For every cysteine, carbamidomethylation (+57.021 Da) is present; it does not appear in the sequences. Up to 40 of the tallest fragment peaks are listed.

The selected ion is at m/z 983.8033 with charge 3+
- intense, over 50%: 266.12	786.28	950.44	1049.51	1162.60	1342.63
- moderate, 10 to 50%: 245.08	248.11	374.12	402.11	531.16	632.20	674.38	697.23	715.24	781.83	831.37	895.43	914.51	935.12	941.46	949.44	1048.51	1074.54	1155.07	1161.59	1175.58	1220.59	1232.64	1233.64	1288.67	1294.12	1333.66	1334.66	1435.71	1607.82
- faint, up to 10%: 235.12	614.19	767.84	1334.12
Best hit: AGHPFMWNEHLGYVLTCPSNLGTGLR and a sodium ion in place of a proton (+21.982 Da), position not fixed by the fragments
Confidence: 0.40
Neutral mass: 2948.388 Da
Labelled peaks:
- b3-H2O+, 248.11
- b3+, 266.12
- b13++, 781.83
- b14++, 831.37
- y23+++, 895.43
- y9+, 914.51
- y10+, 1074.54
- y20++, 1155.07
- y11+, 1175.58
- y12+, 1288.67
- y22++, 1294.12
- y23-NH3++, 1334.12
- y23++, 1342.63
- y15+, 1607.82

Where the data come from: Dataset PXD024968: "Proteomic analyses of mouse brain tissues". Species: Mus musculus. The sample was digested using trypsin. Note that the data were acquired on Q Exactive HF with HCD fragmentation.